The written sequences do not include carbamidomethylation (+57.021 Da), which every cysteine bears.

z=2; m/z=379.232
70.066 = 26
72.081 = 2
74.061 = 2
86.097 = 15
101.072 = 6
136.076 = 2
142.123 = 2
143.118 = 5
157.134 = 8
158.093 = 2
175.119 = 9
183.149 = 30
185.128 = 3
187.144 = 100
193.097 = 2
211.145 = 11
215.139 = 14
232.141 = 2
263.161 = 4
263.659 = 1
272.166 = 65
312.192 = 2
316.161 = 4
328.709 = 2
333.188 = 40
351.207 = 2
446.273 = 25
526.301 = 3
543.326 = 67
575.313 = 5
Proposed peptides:
- TLPITGR [near certain]
Monoisotopic mass: 756.4494 Da; Matched intensity: 92%; Cleavages seen: 6 of 6; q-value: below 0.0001
Assignments:
175.119 y1
232.141 y2
333.188 y3
446.273 y4
543.326 y5
272.166 y5++
328.709 y6++
215.139 b2
312.192 b3
158.093 y1-NH3
316.161 y3-NH3
526.301 y5-NH3
263.161 y5-H2O++
74.061 a1
187.144 a2
183.149 int. LP-CO
211.145 int. LP
70.066 immonium P
86.097 immonium L/I

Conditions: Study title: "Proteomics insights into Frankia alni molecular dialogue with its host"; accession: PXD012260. Species sampled: Frankia alni ACN14a. Sample conditions: strain: ACN14a. Enzymatic digestion was performed using trypsin. For these measurements the instrument was Q Exactive.